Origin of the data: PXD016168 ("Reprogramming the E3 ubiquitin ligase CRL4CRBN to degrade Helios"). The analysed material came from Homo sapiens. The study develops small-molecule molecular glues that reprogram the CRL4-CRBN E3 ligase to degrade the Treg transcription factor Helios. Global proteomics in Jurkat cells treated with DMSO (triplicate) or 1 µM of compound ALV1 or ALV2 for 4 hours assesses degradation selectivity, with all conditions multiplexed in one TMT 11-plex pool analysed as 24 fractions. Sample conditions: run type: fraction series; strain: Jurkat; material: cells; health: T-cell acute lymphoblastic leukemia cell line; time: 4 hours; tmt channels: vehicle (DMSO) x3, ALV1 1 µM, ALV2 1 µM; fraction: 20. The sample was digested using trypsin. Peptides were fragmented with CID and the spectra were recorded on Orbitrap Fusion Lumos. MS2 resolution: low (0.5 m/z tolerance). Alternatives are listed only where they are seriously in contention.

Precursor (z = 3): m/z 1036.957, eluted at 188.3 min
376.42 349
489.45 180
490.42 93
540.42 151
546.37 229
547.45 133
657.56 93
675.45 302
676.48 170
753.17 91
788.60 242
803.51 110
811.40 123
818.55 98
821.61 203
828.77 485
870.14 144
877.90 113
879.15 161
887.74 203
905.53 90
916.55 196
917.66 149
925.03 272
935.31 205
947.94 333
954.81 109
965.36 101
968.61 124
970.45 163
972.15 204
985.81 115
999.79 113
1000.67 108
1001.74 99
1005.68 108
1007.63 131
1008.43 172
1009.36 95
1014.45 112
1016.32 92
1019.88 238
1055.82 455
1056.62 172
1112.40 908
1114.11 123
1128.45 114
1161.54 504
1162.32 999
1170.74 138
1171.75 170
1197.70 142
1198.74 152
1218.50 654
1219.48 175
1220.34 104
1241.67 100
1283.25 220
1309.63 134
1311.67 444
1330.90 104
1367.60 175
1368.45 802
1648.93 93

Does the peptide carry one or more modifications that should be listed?
Yes; a TMT 6/10/11-plex tag on the N-terminus and a TMT 6/10/11-plex tag on K27.

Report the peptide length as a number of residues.
Length: 27 residues.

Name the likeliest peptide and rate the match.
1. [+229.1629]-SMAGNIIPAIATTNAVIAGLIVLEGLK[+229.1629] (confidence 99%)

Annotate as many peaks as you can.
m/z 376.42: y1
m/z 489.45: y2
m/z 546.37: y3
m/z 675.45: y4
m/z 788.60: y5
m/z 887.74: y6
m/z 1170.74: y9
m/z 1241.67: y10
m/z 803.51: b6
m/z 916.55: b7
m/z 1197.70: b10
m/z 828.77: b15(2+)
m/z 970.45: b18(2+)
m/z 1161.54: b22(2+)
m/z 1367.60: b26(2+)
m/z 657.56: y4-H2O
m/z 676.48: y4 iso1

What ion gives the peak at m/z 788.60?
mz=788.60; ion=y5; description=the last 5 residues (LEGLK), charge 1+

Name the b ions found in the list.
b6, b7, b10, b15, b18, b22 and b26.

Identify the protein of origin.
SUMO-activating enzyme subunit 2 (UBA2, Q9UBT2), residues 378 to 404.